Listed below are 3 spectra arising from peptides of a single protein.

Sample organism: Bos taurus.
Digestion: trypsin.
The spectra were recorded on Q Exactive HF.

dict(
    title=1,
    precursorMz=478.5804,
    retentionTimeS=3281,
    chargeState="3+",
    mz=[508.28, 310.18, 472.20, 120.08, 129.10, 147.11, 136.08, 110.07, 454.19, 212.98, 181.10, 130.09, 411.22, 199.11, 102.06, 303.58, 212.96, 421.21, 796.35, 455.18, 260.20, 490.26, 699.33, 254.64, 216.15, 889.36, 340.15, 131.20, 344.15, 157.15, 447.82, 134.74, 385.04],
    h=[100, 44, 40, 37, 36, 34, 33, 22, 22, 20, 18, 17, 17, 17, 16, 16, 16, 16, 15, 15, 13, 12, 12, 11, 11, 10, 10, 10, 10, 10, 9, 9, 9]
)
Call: QDLDINNIPTYK
Probability: 99%
Other possibilities: none in contention
Annotated peaks:
  129.10 y1-H2O
  130.09 y1-NH3
  136.08 Y immonium
  147.11 y1
  181.10 int(PT-H2O)
  199.11 int(PT)
  254.64 y4²⁺
  310.18 y2
  340.15 b3-NH3
  411.22 y3
  454.19 b4-H2O
  455.18 b4-NH3
  472.20 b4
  490.26 y4-H2O
  508.28 y4
  699.33 b6
  796.35 b7-NH3

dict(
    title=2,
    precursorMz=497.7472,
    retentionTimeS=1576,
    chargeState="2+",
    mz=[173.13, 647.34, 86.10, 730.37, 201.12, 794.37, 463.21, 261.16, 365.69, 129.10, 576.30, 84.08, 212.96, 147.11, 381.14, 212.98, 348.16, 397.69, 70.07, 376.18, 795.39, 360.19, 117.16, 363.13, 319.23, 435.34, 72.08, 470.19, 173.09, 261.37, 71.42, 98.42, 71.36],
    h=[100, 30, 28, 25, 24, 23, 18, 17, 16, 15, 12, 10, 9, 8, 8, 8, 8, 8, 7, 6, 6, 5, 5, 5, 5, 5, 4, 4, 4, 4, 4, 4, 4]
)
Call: SIM(+15.99)ALSDGGK
Probability: 99%
Other possibilities: none in contention
Annotated peaks:
  84.08 K-NH3 immonium
  86.10 L/I immonium
  129.10 y1-H2O
  147.11 y1
  173.13 a2
  201.12 b2
  261.16 y3
  348.16 b3
  365.69 y8-CH4SO²⁺
  376.18 y4
  397.69 y8²⁺
  463.21 y5
  576.30 y6
  647.34 y7
  730.37 y8-CH4SO
  794.37 y8

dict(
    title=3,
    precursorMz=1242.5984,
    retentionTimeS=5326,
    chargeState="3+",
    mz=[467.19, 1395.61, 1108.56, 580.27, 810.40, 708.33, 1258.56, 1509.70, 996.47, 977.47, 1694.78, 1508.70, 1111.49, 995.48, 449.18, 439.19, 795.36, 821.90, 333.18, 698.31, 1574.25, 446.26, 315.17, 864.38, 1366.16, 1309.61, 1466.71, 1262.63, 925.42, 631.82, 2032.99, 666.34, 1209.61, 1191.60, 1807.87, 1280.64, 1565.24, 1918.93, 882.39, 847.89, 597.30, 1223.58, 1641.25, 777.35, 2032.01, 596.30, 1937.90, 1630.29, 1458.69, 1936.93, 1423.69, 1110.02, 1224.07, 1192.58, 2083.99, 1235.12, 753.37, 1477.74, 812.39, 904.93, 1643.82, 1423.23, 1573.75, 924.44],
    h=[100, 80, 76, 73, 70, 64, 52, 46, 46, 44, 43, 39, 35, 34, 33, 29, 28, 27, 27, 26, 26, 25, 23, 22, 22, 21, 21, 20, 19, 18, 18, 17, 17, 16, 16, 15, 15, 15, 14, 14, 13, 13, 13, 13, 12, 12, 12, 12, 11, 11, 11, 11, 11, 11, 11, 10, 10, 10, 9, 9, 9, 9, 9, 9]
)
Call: (+42.01)-AESHLQSSLITASQFFEIWLHFDADGSGYLEGK
Probability: 99%
Other possibilities: none in contention
Annotated peaks:
  315.17 y3-H2O
  333.18 y3
  439.19 a4
  446.26 y4
  449.18 b4-H2O
  467.19 b4
  580.27 b5
  596.30 b11-H2O²⁺
  631.82 b12-H2O²⁺
  666.34 y6
  698.31 y13²⁺
  708.33 b6
  753.37 y7
  777.35 b7-H2O
  795.36 b7
  810.40 y8
  821.90 b15²⁺
  847.89 y15²⁺
  864.38 b8-H2O
  882.39 b8
  925.42 y9
  977.47 b9-H2O
  995.48 b9
  996.47 y10
  1108.56 b10
  1111.49 y11
  1191.60 b11-H2O
  1192.58 b11-NH3
  1209.61 b11
  1223.58 y21²⁺
  1258.56 y12
  1262.63 b12-H2O
  1280.64 b12
  1309.61 y23²⁺
  1366.16 y24²⁺
  1395.61 y13
  1458.69 b25²⁺
  1477.74 b14-H2O
  1508.70 y14
  1509.70 y14+i
  1565.24 y28-NH3²⁺
  1573.75 y28²⁺
  1574.25 y28²⁺+i
  1630.29 y29²⁺
  1694.78 y15
  1807.87 y16
  1918.93 b17
  1936.93 y17
  2032.01 b18
  2083.99 y18

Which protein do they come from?
Calbindin (CALB1, P04467).

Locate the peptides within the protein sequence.
AESHLQSSLITASQFFEIWLHFDADGSGYLEGK (2-34), QDLDINNIPTYK (224-235), SIMALSDGGK (237-246).

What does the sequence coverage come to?
Of the 261 residues in the protein, the peptides cover 55, or 21%.